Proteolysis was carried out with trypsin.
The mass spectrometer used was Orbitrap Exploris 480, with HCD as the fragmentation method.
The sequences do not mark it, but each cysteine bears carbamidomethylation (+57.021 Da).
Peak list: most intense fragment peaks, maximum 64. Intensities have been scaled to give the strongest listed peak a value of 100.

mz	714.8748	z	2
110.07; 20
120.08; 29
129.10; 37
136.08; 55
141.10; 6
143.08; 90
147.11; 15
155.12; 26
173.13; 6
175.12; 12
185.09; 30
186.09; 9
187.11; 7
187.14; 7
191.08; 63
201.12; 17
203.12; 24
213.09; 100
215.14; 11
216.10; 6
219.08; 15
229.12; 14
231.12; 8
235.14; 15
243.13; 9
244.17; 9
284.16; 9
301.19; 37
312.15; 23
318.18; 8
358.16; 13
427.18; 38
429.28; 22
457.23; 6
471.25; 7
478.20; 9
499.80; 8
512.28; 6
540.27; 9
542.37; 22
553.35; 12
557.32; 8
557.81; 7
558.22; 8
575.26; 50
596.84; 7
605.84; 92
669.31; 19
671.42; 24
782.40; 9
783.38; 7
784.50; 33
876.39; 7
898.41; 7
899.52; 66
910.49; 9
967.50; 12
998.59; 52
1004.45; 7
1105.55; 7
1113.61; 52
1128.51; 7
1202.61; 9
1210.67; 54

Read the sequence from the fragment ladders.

Taking the precursor at m/z 714.8748 with its charge of 2+, we get a neutral mass of 1427.735 Da.

y ions, from the C-terminus, starting at water plus a proton (19.018):
y1 147.11: +128.09 = K
y2 244.17: +97.06 = P
y3 301.19: +57.02 = G
y4 429.28: +128.09 = K
y5 542.37: +113.09 = L/I
y6 671.42: +129.05 = E
y7 784.50: +113.08 = L/I
y8 899.52: +115.02 = D
y9 998.59: +99.07 = V
y10 1113.61: +115.02 = D
y11 1210.67: +97.06 = P
Delta mass, final y ion to intact peptide (MH+): 218.07 = maybe A + M(+15.99), or M + S; order not shown

Result: <218.07>PDVDLELKGPK, incomplete where a mass is shown. Mass does not tell L from I, so L stands for either.

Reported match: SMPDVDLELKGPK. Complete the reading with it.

- SM: calculated 218.073, observed 218.07
The peptide's calculated mass is 1427.733 Da.

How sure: 0.99
Peak labels: 129.10: y1-H2O | 147.11: y1 | 185.09: internal PD-CO | 191.08: a2 | 201.12: internal DL-CO | 213.09: internal PD | 215.14: internal LE-CO | 219.08: b2 | 229.12: internal DL | 243.13: internal LE | 244.17: y2 | 284.16: y3-NH3 | 301.19: y3 | 312.15: internal PDV | 358.16: internal DLE | 427.18: internal PDVD | 429.28: y4 | 457.23: internal VDLE | 471.25: internal DLEL | 499.80: y9++ | 540.27: internal PDVDL | 542.37: y5 | 596.84: y11-H2O++ | 605.84: y11++ | 669.31: internal PDVDLE | 671.42: y6 | 784.50: y7 | 899.52: y8 | 998.59: y9 | 1113.61: y10 | 1210.67: y11